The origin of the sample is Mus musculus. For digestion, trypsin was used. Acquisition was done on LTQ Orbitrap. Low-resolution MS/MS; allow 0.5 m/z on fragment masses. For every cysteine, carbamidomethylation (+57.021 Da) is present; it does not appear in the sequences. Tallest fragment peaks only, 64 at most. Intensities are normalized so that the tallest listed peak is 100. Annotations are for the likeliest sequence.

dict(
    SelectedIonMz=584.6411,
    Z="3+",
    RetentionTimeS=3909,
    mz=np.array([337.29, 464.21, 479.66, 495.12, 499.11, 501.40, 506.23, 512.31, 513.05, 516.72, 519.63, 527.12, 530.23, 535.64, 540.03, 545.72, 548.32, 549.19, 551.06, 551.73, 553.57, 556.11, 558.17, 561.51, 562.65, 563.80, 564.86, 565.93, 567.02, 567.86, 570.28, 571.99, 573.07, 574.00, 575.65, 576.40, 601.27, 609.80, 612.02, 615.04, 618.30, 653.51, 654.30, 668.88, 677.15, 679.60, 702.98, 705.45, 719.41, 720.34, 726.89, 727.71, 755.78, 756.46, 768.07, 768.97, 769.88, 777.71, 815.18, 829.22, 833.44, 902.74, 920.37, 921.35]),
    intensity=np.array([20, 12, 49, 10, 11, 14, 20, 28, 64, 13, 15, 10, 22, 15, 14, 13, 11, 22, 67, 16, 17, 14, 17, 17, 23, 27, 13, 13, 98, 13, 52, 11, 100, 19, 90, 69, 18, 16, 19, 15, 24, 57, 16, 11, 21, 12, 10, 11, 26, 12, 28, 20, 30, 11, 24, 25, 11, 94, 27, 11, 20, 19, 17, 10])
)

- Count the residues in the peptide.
  Peptide length = 16 residues.

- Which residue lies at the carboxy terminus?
  R = arginine.

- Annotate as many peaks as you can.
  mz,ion
618.30,y5
719.41,y6 +T
609.80,y11++
653.51,y12++ +S
726.89,y13++ +F
777.71,y14++ +T
551.06,y15+++ +P
920.37,b9
720.34,y6 M+1
921.35,b9 M+1

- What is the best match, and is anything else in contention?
  1. TPTFSTDGILTSVNHR(+6.02) (very high)

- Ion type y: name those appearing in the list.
  y5, y6, y11, y12, y13, y14 and y15.

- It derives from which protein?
  Cytoplasmic dynein 2 intermediate chain 1 (Dync2i1, Q8C761), residues 690 to 705.